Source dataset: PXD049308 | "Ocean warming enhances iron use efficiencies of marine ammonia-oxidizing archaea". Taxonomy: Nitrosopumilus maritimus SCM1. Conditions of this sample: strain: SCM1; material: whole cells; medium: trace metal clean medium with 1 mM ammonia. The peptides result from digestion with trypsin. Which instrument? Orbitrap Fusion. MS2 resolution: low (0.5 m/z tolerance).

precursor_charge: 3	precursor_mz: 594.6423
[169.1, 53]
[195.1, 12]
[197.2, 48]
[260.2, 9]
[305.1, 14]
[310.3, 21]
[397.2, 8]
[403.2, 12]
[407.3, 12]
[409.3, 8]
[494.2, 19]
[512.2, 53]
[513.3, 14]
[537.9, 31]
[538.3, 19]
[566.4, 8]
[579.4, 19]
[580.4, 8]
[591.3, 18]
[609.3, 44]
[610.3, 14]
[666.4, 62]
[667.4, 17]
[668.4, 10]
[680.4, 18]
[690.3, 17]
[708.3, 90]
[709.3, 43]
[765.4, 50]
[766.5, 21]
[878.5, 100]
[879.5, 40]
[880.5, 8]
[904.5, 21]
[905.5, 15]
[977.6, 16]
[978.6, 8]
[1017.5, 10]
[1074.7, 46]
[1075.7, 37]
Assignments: 195.1 -> b2 | 260.2 -> y2 | 305.1 -> b6^2+ | 397.2 -> b4 | 403.2 -> b8^2+ | 407.3 -> y3 | 494.2 -> b5-H2O | 512.2 -> b5 | 513.3 -> b5 M+1 | 537.9 -> y10^2+ | 579.4 -> y5 | 580.4 -> y5 M+1 | 591.3 -> b6-H2O | 609.3 -> b6 | 610.3 -> b6 M+1 | 666.4 -> y6 | 667.4 -> y6 M+1 | 680.4 -> a7 | 690.3 -> b7-H2O | 708.3 -> b7 | 709.3 -> b7 M+1 | 765.4 -> y7 | 766.5 -> y7 M+1 | 878.5 -> y8 | 879.5 -> y8 M+1 | 904.5 -> b9 | 905.5 -> b9 M+1 | 977.6 -> y9 | 978.6 -> y9 M+1 | 1017.5 -> b10 | 1074.7 -> y10 | 1075.7 -> y10 M+1
Leading candidate: GHSDDPVPVLVSGDFIK
Assignment confidence: very high, 99%
Mods: none | Chemical formula: C80H124N20O26 | Calculated mass: 1780.8996 Da | Precursor mass error: +3.1 ppm | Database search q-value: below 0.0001 | Protein: Phosphoglycerate mutase (Nmar_0537, A9A220) | Residues: 375-391 | Precursor neutral mass: 1780.905 Da | Stretches of unproven order: G1-H2, S3-D4, G13-D14, I16-K17